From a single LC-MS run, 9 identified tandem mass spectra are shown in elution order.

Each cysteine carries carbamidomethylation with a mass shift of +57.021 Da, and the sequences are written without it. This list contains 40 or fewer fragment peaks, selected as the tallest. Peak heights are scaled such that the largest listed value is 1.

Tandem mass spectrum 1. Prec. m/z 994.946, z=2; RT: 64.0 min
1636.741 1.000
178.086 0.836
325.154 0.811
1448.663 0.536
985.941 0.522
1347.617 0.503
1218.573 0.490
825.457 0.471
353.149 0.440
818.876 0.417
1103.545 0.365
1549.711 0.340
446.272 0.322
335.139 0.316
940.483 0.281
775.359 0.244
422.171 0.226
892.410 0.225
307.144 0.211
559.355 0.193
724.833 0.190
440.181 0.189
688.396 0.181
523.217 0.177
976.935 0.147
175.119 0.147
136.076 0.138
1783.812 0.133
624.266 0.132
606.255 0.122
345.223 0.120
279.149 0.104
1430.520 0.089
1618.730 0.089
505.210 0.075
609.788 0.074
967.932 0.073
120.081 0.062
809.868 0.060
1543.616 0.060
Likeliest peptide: [Acetyl]-YFSTTEDYDHEITGLR, 0.99
Modifications: acetylation on the N-terminus
Explained intensity: 93%
Ion assignments:
120.081 → immonium F
136.076 → immonium Y
175.119 → y1
178.086 → a1
325.154 → a2
335.139 → b2-H2O
345.223 → y3
353.149 → b2
422.171 → b3-H2O
440.181 → b3
446.272 → y4
523.217 → b4-H2O
559.355 → y5
609.788 → y10^2
624.266 → b5-H2O
688.396 → y6
724.833 → y12^2
775.359 → y13^2
809.868 → y14-H2O^2
818.876 → y14^2
825.457 → y7
892.410 → y15^2
940.483 → y8
985.941 → parent-H2O^2
1103.545 → y9
1218.573 → y10
1347.617 → y11
1448.663 → y12
1543.616 → b12
1549.711 → y13
1618.730 → y14-H2O
1636.741 → y14
1783.812 → y15

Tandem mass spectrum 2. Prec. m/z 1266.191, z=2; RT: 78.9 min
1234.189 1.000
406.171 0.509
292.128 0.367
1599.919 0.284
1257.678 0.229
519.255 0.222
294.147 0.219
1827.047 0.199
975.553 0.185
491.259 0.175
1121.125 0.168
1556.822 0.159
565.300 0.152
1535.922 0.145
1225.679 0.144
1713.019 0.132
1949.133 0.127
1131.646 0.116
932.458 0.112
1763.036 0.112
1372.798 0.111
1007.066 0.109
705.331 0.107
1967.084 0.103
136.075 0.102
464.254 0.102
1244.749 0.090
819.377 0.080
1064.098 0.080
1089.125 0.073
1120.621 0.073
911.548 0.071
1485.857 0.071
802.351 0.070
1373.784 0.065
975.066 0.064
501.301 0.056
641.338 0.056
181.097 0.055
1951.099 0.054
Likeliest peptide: YQNIWNINLQLRPSLITGIM[Oxidation]K, 0.99
Modifications: oxidation on M20
Explained intensity: 89%
Ion assignments:
136.075 → immonium Y
292.128 → b2
294.147 → y2
406.171 → b3
464.254 → y4
491.259 → a4
501.301 → y5-CH4SO
519.255 → b4
565.300 → y5
705.331 → b5
802.351 → b6-NH3
819.377 → b6
911.548 → y9-CH4SO
932.458 → b7
975.066 → y17-CH4SO^2
975.553 → y9
1007.066 → y17^2
1120.621 → y19^2
1121.125 → y19^2 13C
1131.646 → y10
1234.189 → parent-CH4SO^2
1244.749 → y11
1257.678 → parent-NH3^2
1372.798 → y12
1535.922 → y14-CH4SO
1556.822 → b12
1599.919 → y14
1713.019 → y15
1827.047 → y16
1949.133 → y17-CH4SO
1967.084 → b16

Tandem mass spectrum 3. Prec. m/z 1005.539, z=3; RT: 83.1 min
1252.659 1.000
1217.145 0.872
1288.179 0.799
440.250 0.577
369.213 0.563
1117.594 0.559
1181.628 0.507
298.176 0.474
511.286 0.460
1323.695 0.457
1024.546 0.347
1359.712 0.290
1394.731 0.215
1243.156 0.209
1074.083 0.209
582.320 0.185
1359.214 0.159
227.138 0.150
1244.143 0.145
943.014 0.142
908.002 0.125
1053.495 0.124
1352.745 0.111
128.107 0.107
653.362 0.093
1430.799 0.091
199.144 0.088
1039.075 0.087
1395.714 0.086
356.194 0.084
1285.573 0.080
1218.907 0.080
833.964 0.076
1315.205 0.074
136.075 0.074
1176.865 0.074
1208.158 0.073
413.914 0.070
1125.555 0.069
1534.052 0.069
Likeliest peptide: [Acetyl]-LAAAAAAAQSVYAFSARPLAGGEPVSLGSLR, 0.90
Modifications: acetylation on the N-terminus
Explained intensity: 86%
Ion assignments:
128.107 → a1
136.075 → immonium Y
199.144 → a2
227.138 → b2
298.176 → b3
369.213 → b4
440.250 → b5
511.286 → b6
582.320 → b7
653.362 → b8
833.964 → y17^2
943.014 → y19^2
1024.546 → y20^2
1074.083 → y21^2
1117.594 → y22^2
1181.628 → y23^2
1217.145 → y24^2
1244.143 → y25-NH3^2
1252.659 → y25^2
1288.179 → y26^2
1323.695 → y27^2
1352.745 → y14
1359.214 → y28^2
1359.712 → y28^2 13C
1394.731 → y29^2

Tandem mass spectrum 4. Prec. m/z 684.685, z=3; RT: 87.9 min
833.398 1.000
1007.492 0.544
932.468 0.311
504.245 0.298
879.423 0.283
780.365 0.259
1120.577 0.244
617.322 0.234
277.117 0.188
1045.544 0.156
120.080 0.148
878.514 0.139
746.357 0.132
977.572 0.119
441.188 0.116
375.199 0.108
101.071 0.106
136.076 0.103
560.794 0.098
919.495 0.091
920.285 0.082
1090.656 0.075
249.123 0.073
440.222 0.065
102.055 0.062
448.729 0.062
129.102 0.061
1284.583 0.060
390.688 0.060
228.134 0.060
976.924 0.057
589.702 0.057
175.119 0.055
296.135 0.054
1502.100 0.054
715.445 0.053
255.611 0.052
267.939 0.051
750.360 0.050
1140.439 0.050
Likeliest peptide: [Acetyl]-FNHPEIVQLVSELEAER, 0.99
Modifications: acetylation on the N-terminus
Explained intensity: 74%
Ion assignments:
101.071 → immonium Q
102.055 → immonium E
120.080 → immonium F
175.119 → y1
228.134 → int VQ
375.199 → y3
390.688 → b6^2
440.222 → b7^2
441.188 → b3
504.245 → y4
560.794 → b9^2
617.322 → y5
746.357 → y6
780.365 → b6
833.398 → y7
879.423 → b7
932.468 → y8
1007.492 → b8
1045.544 → y9
1120.577 → b9

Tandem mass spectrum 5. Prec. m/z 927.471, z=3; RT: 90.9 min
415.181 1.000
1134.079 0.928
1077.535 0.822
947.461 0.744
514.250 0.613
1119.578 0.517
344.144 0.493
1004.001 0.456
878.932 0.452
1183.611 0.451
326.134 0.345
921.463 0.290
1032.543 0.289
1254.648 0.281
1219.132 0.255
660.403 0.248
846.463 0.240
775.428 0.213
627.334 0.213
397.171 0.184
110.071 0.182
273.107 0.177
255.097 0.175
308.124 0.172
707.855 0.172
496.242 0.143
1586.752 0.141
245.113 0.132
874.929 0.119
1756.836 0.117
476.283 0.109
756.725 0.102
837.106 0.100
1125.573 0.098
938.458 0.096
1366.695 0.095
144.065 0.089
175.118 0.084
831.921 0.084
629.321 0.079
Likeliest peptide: [Acetyl]-ETAAVIFLHGLGDTGHSWADALSTIR, 0.99
Modifications: acetylation on the N-terminus
Explained intensity: 94%
Ion assignments:
110.071 → immonium H
144.065 → a1
175.118 → y1
245.113 → a2
255.097 → b2-H2O
273.107 → b2
326.134 → b3-H2O
344.144 → b3
397.171 → b4-H2O
415.181 → b4
476.283 → y4
496.242 → b5-H2O
514.250 → b5
627.334 → b6
660.403 → y6
707.855 → y13^2
775.428 → y7
846.463 → y8
874.929 → b17^2
878.932 → y17^2
921.463 → parent-H2O^3
938.458 → y18-H2O^2
947.461 → y18^2
1004.001 → y19^2
1032.543 → y9
1077.535 → y20^2
1119.578 → y10
1125.573 → y21-NH3^2
1134.079 → y21^2
1183.611 → y22^2
1219.132 → y23^2
1254.648 → y24^2
1366.695 → b13
1586.752 → y15

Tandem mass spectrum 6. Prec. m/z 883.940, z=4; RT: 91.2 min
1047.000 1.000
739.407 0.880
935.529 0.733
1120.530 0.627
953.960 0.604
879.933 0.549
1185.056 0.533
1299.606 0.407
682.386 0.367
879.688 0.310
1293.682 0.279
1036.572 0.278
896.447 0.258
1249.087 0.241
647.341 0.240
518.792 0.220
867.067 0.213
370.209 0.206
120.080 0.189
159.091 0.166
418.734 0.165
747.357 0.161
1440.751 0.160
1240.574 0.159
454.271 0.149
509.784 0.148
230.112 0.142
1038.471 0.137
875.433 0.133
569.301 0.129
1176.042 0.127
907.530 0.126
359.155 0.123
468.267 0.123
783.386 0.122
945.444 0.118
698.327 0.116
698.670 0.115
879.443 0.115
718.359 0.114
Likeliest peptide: [Acetyl]-LREQLGPVTQEFWDNLEKETEGLRQEMSK, 0.90
Modifications: acetylation on the N-terminus
Explained intensity: 91%
Ion assignments:
120.080 → immonium F
159.091 → immonium W
230.112 → int TQ
359.155 → int TQE
370.209 → b6^2
418.734 → b7^2
468.267 → b8^2
509.784 → b9-H2O^2
518.792 → b9^2
569.301 → b4
647.341 → b11^2
682.386 → b5
718.359 → y12^2
739.407 → b6
747.357 → y18^3
879.443 → parent-H2O^4
879.688 → parent-NH3^4
879.933 → parent-NH3^4 13C
896.447 → y15^2
907.530 → a8
935.529 → b8
945.444 → y16-NH3^2
953.960 → y16^2
1036.572 → b9
1047.000 → y17^2
1120.530 → y18^2
1176.042 → y19-H2O^2
1185.056 → y19^2
1240.574 → y20-NH3^2
1249.087 → y20^2
1293.682 → b11
1299.606 → y21^2
1440.751 → b12

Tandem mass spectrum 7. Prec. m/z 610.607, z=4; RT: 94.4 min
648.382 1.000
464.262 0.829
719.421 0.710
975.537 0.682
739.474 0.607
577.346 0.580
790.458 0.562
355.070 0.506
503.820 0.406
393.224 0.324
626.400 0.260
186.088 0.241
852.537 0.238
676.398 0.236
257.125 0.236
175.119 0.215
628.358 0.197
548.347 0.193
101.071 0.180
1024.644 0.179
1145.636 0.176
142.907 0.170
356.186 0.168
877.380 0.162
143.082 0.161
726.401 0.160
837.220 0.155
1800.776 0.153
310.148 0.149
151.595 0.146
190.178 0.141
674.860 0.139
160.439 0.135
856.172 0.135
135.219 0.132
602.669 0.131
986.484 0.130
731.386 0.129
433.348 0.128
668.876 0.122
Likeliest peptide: LDGKVIILTAAAQGIGQAAALAFAR, 0.99
Modifications: none
Explained intensity: 67%
Ion assignments:
101.071 → immonium Q
143.082 → int AA
175.119 → y1
186.088 → int QG
257.125 → int AQG
393.224 → y3
464.262 → y4
503.820 → b10-H2O^2
548.347 → b11^2
577.346 → y5
648.382 → y6
676.398 → b14^2
719.421 → y7
739.474 → b7
790.458 → y8
975.537 → y10
1024.644 → b10
1145.636 → y12

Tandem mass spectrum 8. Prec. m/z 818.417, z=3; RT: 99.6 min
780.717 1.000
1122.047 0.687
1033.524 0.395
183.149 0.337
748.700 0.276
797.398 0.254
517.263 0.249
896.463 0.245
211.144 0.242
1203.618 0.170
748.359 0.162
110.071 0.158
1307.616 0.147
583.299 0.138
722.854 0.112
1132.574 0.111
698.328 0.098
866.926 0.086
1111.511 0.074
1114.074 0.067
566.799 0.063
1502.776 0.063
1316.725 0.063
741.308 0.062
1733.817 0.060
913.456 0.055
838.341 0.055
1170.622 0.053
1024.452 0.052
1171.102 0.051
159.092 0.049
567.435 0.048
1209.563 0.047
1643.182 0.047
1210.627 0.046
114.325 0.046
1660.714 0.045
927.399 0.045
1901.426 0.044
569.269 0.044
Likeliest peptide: LPPGENIDDWIAVHVVDFFNR, 0.99
Modifications: none
Explained intensity: 73%
Ion assignments:
110.071 → immonium H
159.092 → immonium W
183.149 → a2
211.144 → b2
517.263 → y8^2
566.799 → y9^2
583.299 → y4
698.328 → y5
780.717 → y20^3
797.398 → y6
866.926 → y14^2
896.463 → y7
1033.524 → y8
1122.047 → y19^2
1132.574 → y9
1203.618 → y10
1316.725 → y11
1502.776 → y12

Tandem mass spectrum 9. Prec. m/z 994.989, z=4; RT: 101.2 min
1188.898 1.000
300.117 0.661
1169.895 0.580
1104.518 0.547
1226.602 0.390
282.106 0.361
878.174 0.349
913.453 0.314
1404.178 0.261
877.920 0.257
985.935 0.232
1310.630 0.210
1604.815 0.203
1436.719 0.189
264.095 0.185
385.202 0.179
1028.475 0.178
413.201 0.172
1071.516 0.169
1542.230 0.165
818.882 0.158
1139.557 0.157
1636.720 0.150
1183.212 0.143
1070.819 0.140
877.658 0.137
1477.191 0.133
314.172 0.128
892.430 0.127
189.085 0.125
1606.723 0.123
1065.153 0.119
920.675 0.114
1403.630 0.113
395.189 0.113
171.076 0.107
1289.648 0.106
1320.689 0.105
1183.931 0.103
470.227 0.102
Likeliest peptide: [Acetyl]-EQLGPVTQEFWDNLEKETEGLRQEMSKDLEEVK, 0.90
Modifications: acetylation on the N-terminus
Explained intensity: 53%
Ion assignments:
282.106 → b2-H2O
300.117 → b2
385.202 → a3
395.189 → b3-H2O
413.201 → b3
470.227 → b4
1104.518 → y27^3
1139.557 → y19^2
1169.895 → y29^3
1188.898 → y30^3
1226.602 → y31^3
1310.630 → y22^2
1477.191 → y24^2
1604.815 → y13

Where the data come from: Sample origin: Homo sapiens. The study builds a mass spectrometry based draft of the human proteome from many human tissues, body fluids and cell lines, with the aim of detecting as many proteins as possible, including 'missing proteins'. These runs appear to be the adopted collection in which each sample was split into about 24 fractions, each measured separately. The enzyme used for digestion was trypsin. Fragmentation = HCD.